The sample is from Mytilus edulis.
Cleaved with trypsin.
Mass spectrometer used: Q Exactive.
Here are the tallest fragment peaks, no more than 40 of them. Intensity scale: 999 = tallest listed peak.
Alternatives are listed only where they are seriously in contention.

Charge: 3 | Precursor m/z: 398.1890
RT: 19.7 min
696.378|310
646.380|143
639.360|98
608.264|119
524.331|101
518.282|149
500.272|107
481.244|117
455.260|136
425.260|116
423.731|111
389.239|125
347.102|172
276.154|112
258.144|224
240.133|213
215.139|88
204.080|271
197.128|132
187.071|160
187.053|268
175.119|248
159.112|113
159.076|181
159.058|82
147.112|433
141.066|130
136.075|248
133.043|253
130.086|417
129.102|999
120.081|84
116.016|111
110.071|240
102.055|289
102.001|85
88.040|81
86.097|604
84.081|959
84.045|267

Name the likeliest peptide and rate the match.
  C[Carbamidomethyl]ADAEKEIEK, probability 0.99

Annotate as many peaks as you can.
147.112 y1, 276.154 y2, 389.239 y3, 518.282 y4, 646.380 y5, 423.731 y7(2+), 481.244 y8(2+), 347.102 b3, 129.102 y1-H2O, 130.086 y1-NH3, 258.144 y2-H2O, 500.272 y4-H2O, 133.043 a1, 204.080 a2, 84.045 imm E-H2O, 84.081 imm K-NH3, 86.097 imm L/I, 88.040 imm D, 102.055 imm E

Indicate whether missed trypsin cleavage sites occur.
Yes; the enzyme missed 1, after K6.

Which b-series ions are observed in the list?
b3.

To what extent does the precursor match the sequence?
m/z (calc) = 398.1887; error = +0.9 ppm.